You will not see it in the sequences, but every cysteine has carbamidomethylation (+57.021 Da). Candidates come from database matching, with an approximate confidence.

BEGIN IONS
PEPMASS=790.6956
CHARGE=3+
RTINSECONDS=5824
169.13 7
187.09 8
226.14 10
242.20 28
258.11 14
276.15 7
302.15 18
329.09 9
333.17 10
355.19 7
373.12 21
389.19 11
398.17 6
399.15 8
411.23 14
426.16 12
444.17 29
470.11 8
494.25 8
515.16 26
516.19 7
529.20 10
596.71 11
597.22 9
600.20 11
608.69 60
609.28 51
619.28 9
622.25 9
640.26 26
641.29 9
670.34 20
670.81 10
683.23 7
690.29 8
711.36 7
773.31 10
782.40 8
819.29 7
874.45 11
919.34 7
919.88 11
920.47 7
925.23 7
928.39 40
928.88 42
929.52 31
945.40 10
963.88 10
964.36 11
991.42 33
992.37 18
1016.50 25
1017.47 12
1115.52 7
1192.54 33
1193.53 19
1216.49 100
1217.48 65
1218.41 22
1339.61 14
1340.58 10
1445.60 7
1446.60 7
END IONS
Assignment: ADDAAAPALETQPQGDEEDIASR
Estimated probability: 99%
Not ruled out: n/a
Formula: C96H152N28O42; Monoisotopic mass: 2369.0619 Da; Precursor error: +1.3 ppm; Matched intensity: 48%; Backbone bonds with an ion: 12 of 22; Observed mass: 2369.065 Da; Order not shown by the fragments: A1-D2, P7-A8, L9-E10, T11-Q12, P13-Q14, G15-D16, E18-I20, A21-R23
Annotated peaks: 333.17 is y3 +ASR, 690.29 is y6 +EDI, 819.29 is y7 +E, 991.42 is y9 +GD, 1216.49 is y11 +PQ, 608.69 is y11++, 1445.60 is y13 +TQ, 928.88 is y17++, 964.36 is y18++ +A, 187.09 is b2 +AD, 302.15 is b3 +D, 373.12 is b4 +A, 444.17 is b5 +A, 515.16 is b6 +A, 258.11 is b6++, 683.23 is b8 +PA, 919.34 is y17-H2O++, 169.13 is b2-H2O, 355.19 is b4-H2O, 426.16 is b5-H2O, 516.19 is b6 iso1, 992.37 is y9 iso1, 1217.48 is y11 iso1, 1446.60 is y13 iso1

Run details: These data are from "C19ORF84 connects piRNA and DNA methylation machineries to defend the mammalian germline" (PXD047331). Origin (species): Mus musculus. The digest was prepared with trypsin. Instrument: Orbitrap Fusion Lumos; fragmentation: HCD. Fragment tolerance: 0.5 m/z.